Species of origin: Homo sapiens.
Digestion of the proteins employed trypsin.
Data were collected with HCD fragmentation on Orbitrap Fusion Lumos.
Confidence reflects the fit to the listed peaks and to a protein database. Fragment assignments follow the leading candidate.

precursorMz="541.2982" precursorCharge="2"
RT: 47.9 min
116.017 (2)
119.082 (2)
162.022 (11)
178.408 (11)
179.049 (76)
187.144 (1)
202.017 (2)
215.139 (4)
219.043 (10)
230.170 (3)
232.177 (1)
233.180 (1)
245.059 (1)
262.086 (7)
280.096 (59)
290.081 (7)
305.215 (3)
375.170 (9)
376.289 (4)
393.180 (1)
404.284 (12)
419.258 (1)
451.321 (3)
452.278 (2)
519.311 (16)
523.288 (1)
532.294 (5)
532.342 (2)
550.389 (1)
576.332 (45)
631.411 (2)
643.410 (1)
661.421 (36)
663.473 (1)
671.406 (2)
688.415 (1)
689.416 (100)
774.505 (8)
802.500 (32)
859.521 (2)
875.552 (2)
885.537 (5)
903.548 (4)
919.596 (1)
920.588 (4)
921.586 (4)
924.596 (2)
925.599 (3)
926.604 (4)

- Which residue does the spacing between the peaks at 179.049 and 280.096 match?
  The gap equals 101.047 and corresponds to threonine (T), which has a residue mass of 101.048.

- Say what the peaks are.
  179.049	y1+
280.096	y2+
393.180	y3+
404.284	b1+
519.311	b2+
576.332	b3+
689.416	b4+
802.500	b5+
903.548	b6+
262.086	y2-H2O+
375.170	y3-H2O+
671.406	b4-H2O+
885.537	b6-H2O+
376.289	a1+
661.421	a4+
774.505	a5+
875.552	a6+
532.294	p-H2O++
187.144	internal LT-CO
215.139	internal LT
305.215	tag ion

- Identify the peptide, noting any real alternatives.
  [TMTpro]-VDGLLTC[Carbamidomethyl] [99%]

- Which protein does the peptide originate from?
  N(G),N(G)-dimethylarginine dimethylaminohydrolase 1 (DDAH1, O94760), residues 268 to 274.